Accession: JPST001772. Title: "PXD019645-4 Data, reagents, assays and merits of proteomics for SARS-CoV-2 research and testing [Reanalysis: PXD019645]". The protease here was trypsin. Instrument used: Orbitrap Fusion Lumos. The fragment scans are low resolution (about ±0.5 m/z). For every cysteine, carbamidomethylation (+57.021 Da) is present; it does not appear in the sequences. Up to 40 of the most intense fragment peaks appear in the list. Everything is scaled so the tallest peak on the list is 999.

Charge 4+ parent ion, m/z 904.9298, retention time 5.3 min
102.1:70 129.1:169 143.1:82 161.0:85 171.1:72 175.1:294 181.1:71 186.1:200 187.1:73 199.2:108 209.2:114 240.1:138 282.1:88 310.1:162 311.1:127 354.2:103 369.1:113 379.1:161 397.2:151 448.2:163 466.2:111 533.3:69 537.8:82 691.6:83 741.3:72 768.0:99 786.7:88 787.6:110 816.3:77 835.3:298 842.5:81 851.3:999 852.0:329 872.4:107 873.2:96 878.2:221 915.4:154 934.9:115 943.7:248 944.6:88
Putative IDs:
1. EPTSSEQGGLEGSGSAAGEGKPALSEEERQEQTKR (prob. 90%)
Modified residues: none
Intensity explained: 42%
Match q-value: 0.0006
Observed mass: 3615.690 Da
Assignments: a1 at 102.1, y1 at 175.1, a2 at 199.2, b2-H2O at 209.2, b3-H2O at 310.1, b4-H2O at 397.2, y8^2 at 537.8, y18^3 at 691.6, b7-H2O at 741.3, y21^3 at 768.0, b8 at 816.3, y14^2 at 851.3, y16^2 or b29^3 at 943.7